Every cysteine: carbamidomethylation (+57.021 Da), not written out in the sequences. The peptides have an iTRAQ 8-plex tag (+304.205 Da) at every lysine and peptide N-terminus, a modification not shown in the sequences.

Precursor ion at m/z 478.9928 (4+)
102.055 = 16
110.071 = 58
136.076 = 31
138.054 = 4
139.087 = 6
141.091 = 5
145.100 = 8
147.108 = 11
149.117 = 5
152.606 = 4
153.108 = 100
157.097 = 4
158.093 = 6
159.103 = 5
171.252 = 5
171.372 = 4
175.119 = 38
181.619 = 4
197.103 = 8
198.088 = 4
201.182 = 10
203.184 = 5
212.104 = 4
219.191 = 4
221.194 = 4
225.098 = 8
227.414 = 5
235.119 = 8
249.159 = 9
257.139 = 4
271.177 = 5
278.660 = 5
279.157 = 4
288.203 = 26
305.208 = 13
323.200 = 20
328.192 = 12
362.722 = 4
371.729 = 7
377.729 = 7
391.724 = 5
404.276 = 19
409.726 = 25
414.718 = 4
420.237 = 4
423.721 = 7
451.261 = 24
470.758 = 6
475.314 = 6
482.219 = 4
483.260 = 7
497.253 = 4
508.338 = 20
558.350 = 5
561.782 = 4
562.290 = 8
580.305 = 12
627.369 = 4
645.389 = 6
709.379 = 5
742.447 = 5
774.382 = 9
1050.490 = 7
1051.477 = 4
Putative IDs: {"VAM[Oxidation]SHFEPNEYIR": "firm"}
Modifications: oxidation on M3; Explained intensity: 45%; Backbone bonds with an ion: 10 of 12; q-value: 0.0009; Observed mass: 1911.942 Da; Residues the ladder does not order: M3-S4, P8-N9
Peak annotations: 110.071 = imm(H); 175.119 = y1; 136.076 = imm(Y); 288.203 = y2; 451.261 = y3; 404.276 = b1; 102.055 = imm(E); 305.208 = whole tag; 580.305 = y4; 774.382 = y6-NH3; 562.290 = y4-H2O; 423.721 = b5++; 1050.490 = y8-NH3; 158.093 = y1-NH3; 475.314 = b2; 709.379 = b4; 271.177 = y2-NH3; 558.350 = b3-CH4SO; 414.718 = b5-H2O++; 561.782 = b7++; 497.253 = b6++

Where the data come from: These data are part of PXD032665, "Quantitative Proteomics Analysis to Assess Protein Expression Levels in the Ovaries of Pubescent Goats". The sample was obtained from Capra hircus. Conditions of this sample: strain: Anhui white goat; material: ovary; itraq mix: prepubertal and pubertal ovaries. Digested with trypsin. For these measurements the instrument was Q Exactive HF.